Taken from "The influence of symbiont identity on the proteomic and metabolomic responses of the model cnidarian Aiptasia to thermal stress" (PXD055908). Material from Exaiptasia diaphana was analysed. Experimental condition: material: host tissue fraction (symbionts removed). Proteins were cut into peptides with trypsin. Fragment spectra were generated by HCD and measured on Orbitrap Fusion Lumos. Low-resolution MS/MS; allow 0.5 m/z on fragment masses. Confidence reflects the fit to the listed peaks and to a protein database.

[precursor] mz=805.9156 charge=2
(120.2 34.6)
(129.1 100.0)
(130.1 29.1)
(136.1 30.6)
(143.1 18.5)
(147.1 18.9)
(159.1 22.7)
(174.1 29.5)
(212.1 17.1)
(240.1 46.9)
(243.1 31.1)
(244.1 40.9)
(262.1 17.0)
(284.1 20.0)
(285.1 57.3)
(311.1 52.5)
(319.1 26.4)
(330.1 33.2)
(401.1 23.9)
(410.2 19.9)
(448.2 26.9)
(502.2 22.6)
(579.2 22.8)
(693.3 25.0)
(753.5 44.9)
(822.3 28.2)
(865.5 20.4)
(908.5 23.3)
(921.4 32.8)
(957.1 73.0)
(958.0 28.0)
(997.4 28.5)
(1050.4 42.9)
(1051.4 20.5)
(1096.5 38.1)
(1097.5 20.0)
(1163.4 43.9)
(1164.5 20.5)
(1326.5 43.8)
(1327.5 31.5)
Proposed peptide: (cam)-VQYLEVEGLFNSR (likely)
Measured neutral mass: 1609.817 Da
Peaks accounted for: immonium F (120.2); a1+ (129.1); immonium Y (136.1); y2+ (262.1); b2+ (285.1); b3+ (448.2); y6+ (693.3); y7+ (822.3); y8+ (921.4); y9+ (1050.4); y9+ isotope (1051.4); y10+ (1163.4); y10+ isotope (1164.5); y11+ (1326.5); y11+ isotope (1327.5)